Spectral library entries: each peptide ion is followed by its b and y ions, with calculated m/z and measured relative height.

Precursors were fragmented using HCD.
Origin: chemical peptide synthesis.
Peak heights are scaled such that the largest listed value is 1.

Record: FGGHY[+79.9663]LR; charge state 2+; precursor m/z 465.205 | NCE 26
	m/z 175.119 intensidad 0.05 y1
	m/z 205.097 intensidad 0.08 b2
	m/z 262.119 intensidad 0.02 b3
	m/z 288.203 intensidad 0.07 y2
	m/z 334.649 intensidad 0.39 y4²⁺
	m/z 363.160 intensidad 0.53 y5²⁺
	m/z 391.671 intensidad 1.00 y6²⁺
	m/z 399.178 intensidad 0.06 b4
	m/z 531.233 intensidad 0.25 y3
	m/z 642.207 intensidad 0.04 b5
	m/z 668.292 intensidad 0.08 y4
	m/z 725.313 intensidad 0.16 y5
	m/z 755.291 intensidad 0.03 b6
	m/z 782.335 intensidad 0.24 y6

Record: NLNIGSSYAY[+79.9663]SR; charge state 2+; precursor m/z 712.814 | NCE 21
	m/z 228.134 intensidad 0.39 b2
	m/z 262.151 intensidad 0.06 y2
	m/z 342.177 intensidad 0.28 b3
	m/z 455.261 intensidad 0.38 b4
	m/z 505.181 intensidad 0.07 y3
	m/z 512.283 intensidad 0.07 b5
	m/z 542.229 intensidad 0.02 y9²⁺
	m/z 576.218 intensidad 0.10 y4
	m/z 599.250 intensidad 0.30 y10²⁺
	m/z 655.792 intensidad 0.07 y11²⁺
	m/z 686.347 intensidad 0.02 b7
	m/z 739.281 intensidad 0.13 y5
	m/z 826.313 intensidad 0.16 y6
	m/z 849.410 intensidad 0.01 b8
	m/z 913.345 intensidad 0.18 y7
	m/z 970.367 intensidad 1.00 y8
	m/z 1083.451 intensidad 0.26 y9
	m/z 1163.477 intensidad 0.03 b10
	m/z 1197.494 intensidad 0.30 y10

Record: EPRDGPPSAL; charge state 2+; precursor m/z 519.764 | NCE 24
	m/z 132.102 intensidad 0.72 y1
	m/z 203.139 intensidad 1.00 y2
	m/z 290.171 intensidad 0.03 y3
	m/z 326.656 intensidad 0.22 b6²⁺
	m/z 375.182 intensidad 0.28 b7²⁺
	m/z 383.204 intensidad 0.05 b3
	m/z 387.224 intensidad 0.31 y4
	m/z 418.698 intensidad 0.28 b8²⁺
	m/z 454.217 intensidad 0.95 b9²⁺
	m/z 455.243 intensidad 0.09 y9²⁺
	m/z 484.277 intensidad 0.17 y5
	m/z 498.231 intensidad 0.05 b4
	m/z 541.298 intensidad 0.05 y6
	m/z 555.252 intensidad 0.10 b5
	m/z 652.305 intensidad 0.17 b6
	m/z 749.358 intensidad 0.03 b7
	m/z 812.426 intensidad 0.03 y8
	m/z 836.390 intensidad 0.66 b8
	m/z 907.427 intensidad 0.59 b9

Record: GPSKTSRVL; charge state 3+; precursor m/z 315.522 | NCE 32
	m/z 132.102 intensidad 0.06 y1
	m/z 155.081 intensidad 0.06 b2
	m/z 231.170 intensidad 0.02 y2
	m/z 352.227 intensidad 0.03 y6²⁺
	m/z 357.698 intensidad 0.02 b7²⁺
	m/z 387.271 intensidad 0.07 y3
	m/z 395.743 intensidad 0.04 y7²⁺
	m/z 474.303 intensidad 0.39 y4
	m/z 575.351 intensidad 1.00 y5
	m/z 703.446 intensidad 0.07 y6
	m/z 790.478 intensidad 0.11 y7

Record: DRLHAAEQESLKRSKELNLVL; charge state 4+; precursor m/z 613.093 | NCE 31
	m/z 132.102 intensidad 0.22 y1
	m/z 231.170 intensidad 0.14 y2
	m/z 261.643 intensidad 0.20 b4²⁺
	m/z 272.135 intensidad 0.02 b2
	m/z 297.161 intensidad 0.21 b5²⁺
	m/z 332.680 intensidad 0.17 b6²⁺
	m/z 385.219 intensidad 0.03 b3
	m/z 397.201 intensidad 0.09 b7²⁺
	m/z 461.230 intensidad 0.08 b8²⁺
	m/z 522.278 intensidad 0.15 b4
	m/z 525.752 intensidad 0.09 b9²⁺
	m/z 583.983 intensidad 0.02 b15³⁺
	m/z 593.315 intensidad 0.04 b5
	m/z 626.998 intensidad 0.03 b16³⁺
	m/z 664.353 intensidad 0.05 b6
	m/z 664.692 intensidad 0.12 b17³⁺
	m/z 702.707 intensidad 0.45 b18³⁺
	m/z 740.401 intensidad 1.00 b19³⁺
	m/z 764.956 intensidad 0.02 y13²⁺
	m/z 773.424 intensidad 0.35 b20³⁺
	m/z 793.395 intensidad 0.06 b7
	m/z 828.986 intensidad 0.04 y14²⁺
	m/z 893.507 intensidad 0.02 y15²⁺
	m/z 929.026 intensidad 0.02 y16²⁺
	m/z 996.535 intensidad 0.02 b17²⁺

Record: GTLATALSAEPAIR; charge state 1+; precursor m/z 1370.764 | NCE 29
	m/z 175.119 intensidad 0.22 y1
	m/z 456.293 intensidad 1.00 y4
	m/z 585.336 intensidad 0.03 y5
	m/z 628.366 intensidad 0.04 b7
	m/z 715.398 intensidad 0.04 b8
	m/z 743.405 intensidad 0.05 y7
	m/z 915.478 intensidad 0.10 b10
	m/z 1083.568 intensidad 0.04 b12
	m/z 1196.652 intensidad 0.04 b13

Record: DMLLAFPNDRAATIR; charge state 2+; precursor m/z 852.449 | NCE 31
	m/z 175.119 intensidad 0.27 y1
	m/z 247.075 intensidad 0.27 b2
	m/z 288.203 intensidad 0.03 y2
	m/z 360.159 intensidad 0.38 b3
	m/z 473.243 intensidad 0.15 b4
	m/z 507.278 intensidad 0.09 y9²⁺
	m/z 531.325 intensidad 0.06 y5
	m/z 544.280 intensidad 0.14 b5
	m/z 580.812 intensidad 0.07 y10²⁺
	m/z 616.331 intensidad 0.05 y11²⁺
	m/z 672.873 intensidad 0.06 y12²⁺
	m/z 687.426 intensidad 0.18 y6
	m/z 691.348 intensidad 0.05 b6
	m/z 729.415 intensidad 0.05 y13²⁺
	m/z 794.935 intensidad 1.00 y14²⁺
	m/z 1013.549 intensidad 0.07 y9
	m/z 1160.617 intensidad 0.02 y10
	m/z 1173.572 intensidad 0.01 b10
	m/z 1231.654 intensidad 0.03 y11
	m/z 1416.694 intensidad 0.03 b13
	m/z 1529.778 intensidad 0.07 b14